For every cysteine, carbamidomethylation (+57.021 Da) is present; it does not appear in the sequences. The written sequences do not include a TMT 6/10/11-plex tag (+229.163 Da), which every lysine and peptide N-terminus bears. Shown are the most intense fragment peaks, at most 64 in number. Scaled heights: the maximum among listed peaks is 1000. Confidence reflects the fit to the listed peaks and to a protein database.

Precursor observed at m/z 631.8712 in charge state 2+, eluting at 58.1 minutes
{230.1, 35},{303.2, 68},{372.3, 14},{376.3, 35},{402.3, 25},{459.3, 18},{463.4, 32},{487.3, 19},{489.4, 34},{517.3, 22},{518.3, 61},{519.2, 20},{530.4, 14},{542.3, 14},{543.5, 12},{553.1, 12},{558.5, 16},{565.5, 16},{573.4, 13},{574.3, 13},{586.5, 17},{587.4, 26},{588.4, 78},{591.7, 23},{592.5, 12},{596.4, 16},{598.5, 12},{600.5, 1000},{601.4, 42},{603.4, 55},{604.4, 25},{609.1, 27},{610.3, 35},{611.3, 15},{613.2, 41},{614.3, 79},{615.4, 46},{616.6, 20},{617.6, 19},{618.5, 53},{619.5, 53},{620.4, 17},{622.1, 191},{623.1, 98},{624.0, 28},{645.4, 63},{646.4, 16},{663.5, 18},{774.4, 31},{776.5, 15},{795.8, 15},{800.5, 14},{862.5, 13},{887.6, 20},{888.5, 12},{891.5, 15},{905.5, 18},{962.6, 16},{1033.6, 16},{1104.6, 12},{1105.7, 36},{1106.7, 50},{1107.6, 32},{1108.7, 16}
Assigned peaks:
ion	m/z
y1	376.3
y2	489.4
y3	618.5
b5	645.4
b6	774.4
b7	887.6
y3-H2O	600.5
b5 M+1	646.4
b7 M+1	888.5
Proposed peptide: AASADEIK - 0.99
Calculated mass: 1261.7284 Da
Precursor mass error: -0.4 ppm
Cleavages seen: 3 of 7
Protein match: Heat shock protein DnaJ-like (Synpcc7942_1789, Q31MA0)
Order not shown by the fragments: A1-D5

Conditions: Derived from Synechococcus elongatus PCC 7942 = FACHB-805. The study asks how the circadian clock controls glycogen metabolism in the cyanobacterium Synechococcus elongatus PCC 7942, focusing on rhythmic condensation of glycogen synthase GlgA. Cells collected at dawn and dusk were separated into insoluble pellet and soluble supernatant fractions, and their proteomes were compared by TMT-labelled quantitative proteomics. Sample conditions: strain: PCC 7942; time: dawn; extract: soluble supernatant fraction. Digestion enzyme: trypsin. Instrument = Orbitrap Fusion Lumos; fragmentation = CID. Low-resolution MS/MS; allow 0.5 m/z on fragment masses.